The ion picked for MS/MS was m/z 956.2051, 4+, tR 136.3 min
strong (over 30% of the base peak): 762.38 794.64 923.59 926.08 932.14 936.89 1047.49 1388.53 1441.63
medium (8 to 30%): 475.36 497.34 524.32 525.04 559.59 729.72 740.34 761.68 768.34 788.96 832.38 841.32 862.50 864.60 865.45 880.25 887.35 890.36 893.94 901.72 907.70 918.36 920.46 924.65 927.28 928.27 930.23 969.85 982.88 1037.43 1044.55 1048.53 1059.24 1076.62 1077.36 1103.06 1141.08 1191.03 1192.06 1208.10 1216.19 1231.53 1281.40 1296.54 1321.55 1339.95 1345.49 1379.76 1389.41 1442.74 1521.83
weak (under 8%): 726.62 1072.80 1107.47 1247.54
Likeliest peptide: [+229.1629]-TPS[+79.9663]PPEEPSPLPS[+79.9663]PTASPNHTLAPAS[+79.9663]PAPVRPR
Assignment confidence: very weak
Next best: [+229.1629]-TPS[+79.9663]PPEEPSPLPS[+79.9663]PTAS[+79.9663]PNHTLAPASPAPVRPR - very weak; [+229.1629]-TPS[+79.9663]PPEEPSPLPS[+79.9663]PTASPNHT[+79.9663]LAPASPAPVRPR - very weak; [+229.1629]-T[+79.9663]PSPPEEPSPLPS[+79.9663]PTAS[+79.9663]PNHTLAPASPAPVRPR - very weak
The doubt is over which residue is modified.
Identified fragments (top candidate): 497.34 b3-H3PO4, 726.62 y14-H3PO4++, 762.38 y21+++, 794.64 y22+++, 864.60 y24+++, 918.36 b6, 926.08 y26+++, 932.14 prec-H3PO4++++, 1047.49 b7, 1048.53 b7 M+1, 1059.24 y20++, 1076.62 y30+++, 1191.03 y22++, 1231.53 b9, 1296.54 y24++, 1339.95 y25++, 1388.53 y26++, 1441.63 b11, 1442.74 b11 M+1

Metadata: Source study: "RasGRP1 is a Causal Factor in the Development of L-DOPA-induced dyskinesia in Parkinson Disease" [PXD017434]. The sample material stems from Mus musculus. The sample: material: striatum; treatment: L-DOPA; extract: phosphopeptide enrichment (Fe-NTA). Proteolysis: trypsin. Instrument: Orbitrap Fusion (fragmentation by CID). Fragment tolerance: 0.5 m/z.